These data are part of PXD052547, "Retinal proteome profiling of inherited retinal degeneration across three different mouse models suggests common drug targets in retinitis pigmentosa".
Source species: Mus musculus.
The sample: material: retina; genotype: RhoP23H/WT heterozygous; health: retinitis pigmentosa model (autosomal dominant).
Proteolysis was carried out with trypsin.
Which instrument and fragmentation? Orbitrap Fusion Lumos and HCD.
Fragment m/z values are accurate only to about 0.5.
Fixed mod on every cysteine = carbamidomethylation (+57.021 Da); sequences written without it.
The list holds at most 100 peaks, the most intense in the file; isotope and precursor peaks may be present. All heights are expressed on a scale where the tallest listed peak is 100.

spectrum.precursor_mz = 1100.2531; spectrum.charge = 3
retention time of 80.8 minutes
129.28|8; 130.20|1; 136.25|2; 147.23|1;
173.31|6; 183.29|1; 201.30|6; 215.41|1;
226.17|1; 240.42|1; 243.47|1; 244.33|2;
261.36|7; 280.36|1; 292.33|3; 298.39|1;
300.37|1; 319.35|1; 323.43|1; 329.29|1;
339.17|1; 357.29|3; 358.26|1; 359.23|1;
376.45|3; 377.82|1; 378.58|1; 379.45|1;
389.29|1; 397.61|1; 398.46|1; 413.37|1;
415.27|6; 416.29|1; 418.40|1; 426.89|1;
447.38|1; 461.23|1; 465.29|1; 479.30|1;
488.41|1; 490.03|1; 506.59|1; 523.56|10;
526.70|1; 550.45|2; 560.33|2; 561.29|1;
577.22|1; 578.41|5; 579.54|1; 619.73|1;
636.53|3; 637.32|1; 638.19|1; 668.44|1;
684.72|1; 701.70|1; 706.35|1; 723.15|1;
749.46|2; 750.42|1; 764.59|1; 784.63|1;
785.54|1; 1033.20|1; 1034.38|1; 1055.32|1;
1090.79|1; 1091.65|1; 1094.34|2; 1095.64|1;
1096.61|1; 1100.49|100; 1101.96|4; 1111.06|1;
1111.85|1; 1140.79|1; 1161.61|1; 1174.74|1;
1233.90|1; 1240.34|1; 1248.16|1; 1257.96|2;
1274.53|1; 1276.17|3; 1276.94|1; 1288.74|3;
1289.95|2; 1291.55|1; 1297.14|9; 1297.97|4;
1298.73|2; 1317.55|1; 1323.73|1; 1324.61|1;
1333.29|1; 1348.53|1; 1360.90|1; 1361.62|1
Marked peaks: {"147.23": "y1", "261.36": "y2", "376.45": "y3", "523.56": "y4", "636.53": "y5", "749.46": "y6", "1034.38": "y17²⁺", "1297.14": "y22²⁺", "1360.90": "y23²⁺", "201.30": "b2", "300.37": "b3", "415.27": "b4", "578.41": "b5", "706.35": "b6", "129.28": "y1-H2O", "244.33": "y2-NH3", "359.23": "y3-NH3", "183.29": "b2-H2O", "173.31": "a2", "550.45": "a5", "1094.34": "p-H2O³⁺", "136.25": "immonium Y", "416.29": "b4 iso1", "579.54": "b5 iso1", "750.42": "y6 iso1"}
Matches:
1) SIVDYKPSLDLLEQQHQLIQEALIFDNK with an M+1 precursor - more likely than not, 80%
Neutral mass: 3297.737 Da (M+1 peak)